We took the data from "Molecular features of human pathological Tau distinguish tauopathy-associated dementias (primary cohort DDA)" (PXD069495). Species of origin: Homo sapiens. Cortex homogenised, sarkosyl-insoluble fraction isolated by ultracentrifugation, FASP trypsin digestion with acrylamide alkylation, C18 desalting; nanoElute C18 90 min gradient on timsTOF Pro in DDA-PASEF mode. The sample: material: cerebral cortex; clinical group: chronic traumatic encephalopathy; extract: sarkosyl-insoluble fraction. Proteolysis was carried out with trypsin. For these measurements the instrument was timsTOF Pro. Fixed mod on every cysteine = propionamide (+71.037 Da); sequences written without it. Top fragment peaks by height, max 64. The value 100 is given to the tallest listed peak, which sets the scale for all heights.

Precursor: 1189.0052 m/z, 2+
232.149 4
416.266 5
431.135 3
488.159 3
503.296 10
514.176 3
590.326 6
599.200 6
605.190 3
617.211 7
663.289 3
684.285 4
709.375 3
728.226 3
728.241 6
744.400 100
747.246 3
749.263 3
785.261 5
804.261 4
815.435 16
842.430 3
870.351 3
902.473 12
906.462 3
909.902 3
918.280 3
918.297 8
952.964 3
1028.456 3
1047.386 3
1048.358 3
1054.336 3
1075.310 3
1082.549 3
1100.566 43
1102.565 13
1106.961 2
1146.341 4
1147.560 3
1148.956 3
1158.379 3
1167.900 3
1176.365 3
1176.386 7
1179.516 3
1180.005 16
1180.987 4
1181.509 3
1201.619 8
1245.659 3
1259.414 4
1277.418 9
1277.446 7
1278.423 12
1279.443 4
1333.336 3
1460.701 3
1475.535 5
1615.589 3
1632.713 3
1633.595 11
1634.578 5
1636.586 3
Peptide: DADEEGEGDEETPTSAPGSSLAGR (confidence 90%)
Elemental formula: C93H145N27O46 | Calculated monoisotopic mass: 2375.9837 Da | Precursor mass error: +5.1 ppm | Matched intensity: 69% | Cleavages seen: 11 of 23 | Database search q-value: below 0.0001 | Source protein: Guanine nucleotide-binding protein-like 1 (GNL1, P36915) | Organism: Homo sapiens
Ion assignments:
416.266 y4
431.135 b4
503.296 y5
590.326 y6
599.200 b6-H2O
617.211 b6
728.241 b7-H2O
744.400 y8
785.261 b8-H2O
815.435 y9
902.473 y10
918.297 b9
1082.549 y12-H2O
1100.566 y12
1158.379 b11-H2O
1176.386 b11
1180.005 prec-H2O++
1201.619 y13
1259.414 b12-H2O
1277.418 b12
1278.423 b12 13C
1475.535 b14
1615.589 b16-H2O
1633.595 b16